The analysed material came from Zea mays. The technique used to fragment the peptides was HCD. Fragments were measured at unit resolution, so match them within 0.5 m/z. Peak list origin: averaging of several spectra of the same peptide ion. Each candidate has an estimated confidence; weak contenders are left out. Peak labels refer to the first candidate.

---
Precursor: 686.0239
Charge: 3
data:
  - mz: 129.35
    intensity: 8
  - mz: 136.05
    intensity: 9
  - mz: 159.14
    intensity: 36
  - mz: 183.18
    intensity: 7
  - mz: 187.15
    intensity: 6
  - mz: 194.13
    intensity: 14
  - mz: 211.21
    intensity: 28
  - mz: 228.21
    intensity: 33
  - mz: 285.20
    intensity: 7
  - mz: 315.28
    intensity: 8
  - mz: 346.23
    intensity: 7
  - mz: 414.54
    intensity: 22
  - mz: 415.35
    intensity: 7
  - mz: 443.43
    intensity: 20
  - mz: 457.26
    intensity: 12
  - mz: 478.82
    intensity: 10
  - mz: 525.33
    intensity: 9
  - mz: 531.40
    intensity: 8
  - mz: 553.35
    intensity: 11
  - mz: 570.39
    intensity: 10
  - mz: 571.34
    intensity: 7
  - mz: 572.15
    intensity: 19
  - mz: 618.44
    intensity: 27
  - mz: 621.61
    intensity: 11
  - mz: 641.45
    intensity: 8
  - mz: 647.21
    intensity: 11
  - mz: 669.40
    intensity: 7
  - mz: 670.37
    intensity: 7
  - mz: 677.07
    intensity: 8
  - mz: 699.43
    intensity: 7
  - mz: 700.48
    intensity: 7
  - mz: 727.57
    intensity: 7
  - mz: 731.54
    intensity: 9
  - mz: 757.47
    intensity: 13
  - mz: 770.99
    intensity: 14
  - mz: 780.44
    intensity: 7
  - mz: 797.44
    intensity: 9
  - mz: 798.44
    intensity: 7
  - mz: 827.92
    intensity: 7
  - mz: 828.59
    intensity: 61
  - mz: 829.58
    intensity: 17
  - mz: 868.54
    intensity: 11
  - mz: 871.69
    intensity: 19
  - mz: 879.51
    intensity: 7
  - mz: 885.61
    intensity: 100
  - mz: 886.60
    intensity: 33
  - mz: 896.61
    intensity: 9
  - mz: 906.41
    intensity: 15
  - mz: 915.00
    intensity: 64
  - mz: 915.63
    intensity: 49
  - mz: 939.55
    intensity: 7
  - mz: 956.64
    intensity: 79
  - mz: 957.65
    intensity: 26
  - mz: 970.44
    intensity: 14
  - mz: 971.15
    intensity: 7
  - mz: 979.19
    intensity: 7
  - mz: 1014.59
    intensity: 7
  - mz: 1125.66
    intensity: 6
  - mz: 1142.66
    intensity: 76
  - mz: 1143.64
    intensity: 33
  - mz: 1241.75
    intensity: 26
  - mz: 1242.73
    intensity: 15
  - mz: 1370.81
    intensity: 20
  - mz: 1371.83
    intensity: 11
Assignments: 531.40 [y4+], 618.44 [y5+ +S], 731.54 [y6+ +L], 828.59 [y7+ +P], 885.61 [y8+ +G], 443.43 [y8++], 956.64 [y9+ +A], 478.82 [y9++], 1142.66 [y10+ +W], 572.15 [y10++], 1241.75 [y11+ +V], 621.61 [y11++], 1370.81 [y12+ +E], 770.99 [y14++ +GL], 827.92 [y15++ +N], 871.69 [y16++ +S], 915.00 [y17++ +S], 979.19 [y18++ +Q], 228.21 [b2+ +VQ], 315.28 [b3+ +S], 939.55 [y9-NH3+], 1125.66 [y10-NH3+], 677.07 [y12-H2O++], 211.21 [b2-NH3+], 669.40 [b7-NH3+], 797.44 [b8-H2O+], 896.61 [b9-H2O+], 868.54 [y8-NH3+ or b17-H2O++], 159.14 [imm(W)], 829.58 [y7+ M+1], 886.60 [y8+ M+1], 957.65 [y9+ M+1], 1143.64 [y10+ M+1], 1242.73 [y11+ M+1], 1371.83 [y12+ M+1]
Sequence: VQSSNGLEVWAGPLSNNRK [99%]
Mods: none | Chemical formula: C88H142N28O29 | Monoisotopic mass: 2055.0498 Da